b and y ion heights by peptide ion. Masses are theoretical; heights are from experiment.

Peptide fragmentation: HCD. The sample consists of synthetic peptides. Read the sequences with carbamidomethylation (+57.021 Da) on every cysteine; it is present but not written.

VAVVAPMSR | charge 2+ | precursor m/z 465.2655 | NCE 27
171.113 62 [b2]; 175.119 3 [y1]; 245.626 6 [y4^2]
270.181 53 [b3]; 281.144 6 [y5^2]; 330.679 2 [y6^2]
369.250 8 [b4]; 380.213 6 [y7^2]; 440.287 4 [b5]
490.244 73 [y4]; 561.281 100 [y5]; 660.350 100 [y6]
759.418 51 [y7]; 830.455 18 [y8]

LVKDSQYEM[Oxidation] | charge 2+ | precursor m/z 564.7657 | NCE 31
166.053 100 [y1]; 213.160 20 [b2]; 295.096 19 [y2]
336.190 1 [b6^2]; 341.255 2 [b3]; 417.721 1 [b7^2]
456.282 7 [b4]; 458.159 18 [y3]; 458.689 26 [y7^2]
543.314 5 [b5]; 671.372 19 [b6]; 673.250 1 [y5]
788.277 2 [y6]; 834.436 16 [b7]; 916.372 60 [y7]
963.478 17 [b8]; 1015.440 12 [y8]

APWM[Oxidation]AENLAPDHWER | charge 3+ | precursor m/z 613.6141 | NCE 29
169.097 9 [b2]; 175.119 7 [y1]; 304.162 2 [y2]
314.154 9 [y4^2]; 355.176 4 [b3]; 371.667 2 [y5^2]
420.193 49 [y6^2]; 455.712 8 [y7^2]; 490.241 8 [y3]
502.212 7 [b4]; 569.275 5 [y9^2]; 573.249 2 [b5]
627.300 22 [y4]; 633.797 3 [y10^2]; 669.315 11 [y11^2]
702.292 4 [b6]; 742.327 9 [y5]; 742.833 9 [y12^2]
816.334 38 [b7]; 835.873 10 [y13^2]; 839.379 100 [y6]
910.417 14 [y7]; 929.419 17 [b8]; 1000.456 3 [b9]
1023.501 2 [y8]; 1137.544 2 [y9]

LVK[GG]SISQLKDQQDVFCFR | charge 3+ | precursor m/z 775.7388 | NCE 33
175.119 24 [y1]; 213.160 22 [b2]; 322.187 11 [y2]
455.298 38 [b3]; 482.218 22 [y3]; 629.286 53 [y4]
671.814 31 [y10^2]; 728.355 88 [y5]; 792.385 13 [y12^2]
835.901 53 [y13^2]; 843.382 56 [y6]; 892.443 34 [y14^2]
935.959 100 [y15^2]; 971.440 44 [y7]; 1057.028 63 [y16^2]
1099.499 42 [y8]; 1214.526 84 [y9]; 1342.621 45 [y10]
1455.705 13 [y11]

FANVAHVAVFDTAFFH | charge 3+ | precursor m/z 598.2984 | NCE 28
156.077 100 [y1]; 219.113 83 [b2]; 303.145 57 [y2]
311.653 6 [y5^2]; 320.664 18 [b6^2]; 333.156 23 [b3]
369.166 2 [y6^2]; 370.198 25 [b7^2]; 405.716 38 [b8^2]
432.224 7 [b4]; 442.701 12 [y7^2]; 450.214 38 [y3]
455.251 11 [b9^2]; 503.261 4 [b5]; 521.251 39 [y4]
528.785 2 [b10^2]; 586.298 7 [b11^2]; 622.298 59 [y5]
636.822 9 [b12^2]; 640.320 22 [b6]; 645.817 20 [y11^2]
672.341 4 [b13^2]; 681.336 24 [y12^2]; 730.870 10 [y13^2]
737.325 66 [y6]; 739.389 17 [b7]; 787.891 93 [y14^2]
810.426 61 [b8]; 823.410 55 [y15^2]; 884.394 56 [y7]
909.494 58 [b9]; 983.462 21 [y8]; 1054.499 33 [y9]
1056.562 5 [b10]; 1153.568 12 [y10]; 1171.589 5 [b11]
1272.637 4 [b12]; 1290.627 4 [y11]; 1343.674 3 [b13]
1361.664 2 [y12]; 1490.743 2 [b14]

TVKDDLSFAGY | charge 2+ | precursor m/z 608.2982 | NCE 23
182.081 71 [y1]; 201.123 17 [b2]; 239.103 100 [y2]
310.140 33 [y3]; 453.732 18 [b8^2]; 457.208 16 [y4]
489.251 34 [b9^2]; 517.761 25 [b10^2]; 544.240 16 [y5]
559.272 16 [b5]; 657.324 3 [y6]; 672.356 22 [b6]
759.388 29 [b7]; 906.457 51 [b8]; 977.494 79 [b9]
1015.473 43 [y9]; 1034.515 53 [b10]

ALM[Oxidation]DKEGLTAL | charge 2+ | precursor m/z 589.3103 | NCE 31
132.102 86 [y1]; 185.128 72 [b2]; 203.139 100 [y2]
304.187 13 [y3]; 332.164 30 [b3]; 488.244 20 [b9^2]
704.328 16 [b6]; 731.430 21 [y7]; 761.350 27 [b7]
846.457 60 [y8]; 874.434 50 [b8]; 975.482 39 [b9]
993.492 52 [y9]; 1046.519 25 [b10]

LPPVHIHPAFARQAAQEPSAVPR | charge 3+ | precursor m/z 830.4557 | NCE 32
175.119 2 [y1]; 211.144 18 [b2]; 272.172 4 [y2]
308.197 2 [b3]; 407.265 5 [b4]; 544.324 11 [b5]
626.362 13 [y6]; 657.408 11 [b6]; 794.467 4 [b7]
848.450 43 [y16^2]; 916.979 60 [y17^2]; 932.502 4 [b17^2]
973.521 29 [y18^2]; 1025.537 4 [y10]; 1042.051 28 [y19^2]
1091.585 15 [y20^2]; 1109.598 4 [b21^2]; 1140.111 100 [y21^2]

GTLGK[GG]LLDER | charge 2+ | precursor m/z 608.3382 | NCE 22
159.076 5 [b2]; 175.119 12 [y1]; 272.160 3 [b3]
304.162 80 [y2]; 329.182 7 [b4]; 419.188 52 [y3]
444.251 6 [y6^2]; 472.762 38 [y7^2]; 529.304 100 [y8^2]
532.273 37 [y4]; 571.320 37 [b5]; 579.828 21 [y9^2]
645.357 57 [y5]; 684.404 28 [b6]; 797.488 35 [b7]
887.495 16 [y6]; 912.515 65 [b8]; 944.516 58 [y7]
1041.557 12 [b9]; 1057.600 11 [y8]

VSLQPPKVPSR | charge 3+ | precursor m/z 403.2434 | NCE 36
175.119 12 [y1]; 187.108 5 [b2]; 293.687 2 [y5^2]
342.214 28 [y6^2]; 359.204 35 [y3]; 390.740 42 [y7^2]
458.272 20 [y4]; 586.367 15 [y5]; 683.420 64 [y6]
780.473 100 [y7]; 908.531 4 [y8]

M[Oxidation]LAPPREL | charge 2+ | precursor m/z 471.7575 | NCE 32
132.102 10 [y1]; 261.127 36 [b2]; 306.179 10 [y5^2]
332.164 24 [b3]; 417.246 6 [y3]; 514.298 11 [y4]
611.351 100 [y5]; 682.388 61 [y6]; 795.472 8 [y7]

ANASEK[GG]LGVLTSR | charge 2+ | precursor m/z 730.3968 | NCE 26
175.119 8 [y1]; 186.087 21 [b2]; 257.124 19 [b3]
262.151 18 [y2]; 344.156 6 [b4]; 363.199 29 [y3]
473.199 4 [b5]; 476.283 49 [y4]; 494.301 5 [y8^2]
558.822 4 [y9^2]; 575.351 13 [y5]; 602.338 31 [y10^2]
632.373 100 [y6]; 637.857 40 [y11^2]; 643.341 5 [b12^2]
694.878 9 [y12^2]; 715.337 19 [b6]; 745.457 62 [y7]
828.421 42 [b7]; 885.442 7 [b8]; 984.511 23 [b9]
987.595 38 [y8]; 1097.595 16 [b10]; 1116.637 22 [y9]
1198.643 8 [b11]; 1203.669 32 [y10]; 1274.706 8 [y11]